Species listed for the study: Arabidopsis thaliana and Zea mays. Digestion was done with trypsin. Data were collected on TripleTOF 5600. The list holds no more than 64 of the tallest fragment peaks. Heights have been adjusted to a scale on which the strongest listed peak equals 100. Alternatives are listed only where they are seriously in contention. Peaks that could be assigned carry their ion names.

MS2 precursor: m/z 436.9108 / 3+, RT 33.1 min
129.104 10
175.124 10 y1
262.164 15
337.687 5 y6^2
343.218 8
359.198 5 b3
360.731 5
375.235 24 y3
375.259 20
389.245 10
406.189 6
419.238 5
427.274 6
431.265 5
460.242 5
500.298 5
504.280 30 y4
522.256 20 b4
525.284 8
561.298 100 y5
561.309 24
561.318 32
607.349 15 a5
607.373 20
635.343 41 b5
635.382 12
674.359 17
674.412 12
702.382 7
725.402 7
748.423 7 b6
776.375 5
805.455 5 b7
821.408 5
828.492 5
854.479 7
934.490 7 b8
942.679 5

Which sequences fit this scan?
TKEYILGELSR 0.99

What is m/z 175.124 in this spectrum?
For m/z 175.124, the assignment is y1: the last residue (R), charge 1+.

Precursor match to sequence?
The deviation from the calculated m/z of 436.9101 is +1.6 ppm.

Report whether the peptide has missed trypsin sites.
Missed after K2; count 1.

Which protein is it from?
Long-chain-fatty-acid--CoA ligase (LOC103632349, A0A096PQY2, Zea mays), residues 588 to 598; it is shared, with other genes numbering 1.